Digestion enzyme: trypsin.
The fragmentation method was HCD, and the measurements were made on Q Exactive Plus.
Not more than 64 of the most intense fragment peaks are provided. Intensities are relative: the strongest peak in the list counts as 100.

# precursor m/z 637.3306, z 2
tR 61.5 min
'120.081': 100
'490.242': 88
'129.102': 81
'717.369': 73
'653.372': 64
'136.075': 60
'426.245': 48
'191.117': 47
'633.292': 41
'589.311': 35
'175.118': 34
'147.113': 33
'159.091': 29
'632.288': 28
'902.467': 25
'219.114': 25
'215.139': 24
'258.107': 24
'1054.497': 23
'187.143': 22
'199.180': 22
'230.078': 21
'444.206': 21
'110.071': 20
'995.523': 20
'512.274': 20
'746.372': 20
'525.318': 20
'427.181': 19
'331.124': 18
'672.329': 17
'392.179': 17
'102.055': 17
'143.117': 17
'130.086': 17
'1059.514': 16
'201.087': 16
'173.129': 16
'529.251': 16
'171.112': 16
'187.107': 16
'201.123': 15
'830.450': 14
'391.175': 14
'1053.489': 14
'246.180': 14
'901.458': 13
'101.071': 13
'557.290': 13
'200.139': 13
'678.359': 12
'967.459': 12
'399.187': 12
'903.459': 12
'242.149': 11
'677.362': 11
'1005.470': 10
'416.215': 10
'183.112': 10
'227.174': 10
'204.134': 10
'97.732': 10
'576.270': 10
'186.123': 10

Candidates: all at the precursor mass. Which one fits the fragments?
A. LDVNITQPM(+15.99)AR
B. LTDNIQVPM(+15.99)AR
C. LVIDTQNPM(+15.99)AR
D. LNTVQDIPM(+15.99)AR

B

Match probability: 99%
Assignments: 101.071 is Imm-Q, 175.118 is y1, 187.143 is a2, 215.139 is b2, 331.124 is internal-TDN, 416.215 is a4, 426.245 is y4-CH4SO, 427.181 is b4-NH3, 444.206 is b4, 490.242 is y4, 557.290 is b5, 589.311 is y5, 653.372 is y6-CH4SO, 717.369 is y6, 830.450 is y7, 995.523 is y9-CH4SO, 1059.514 is y9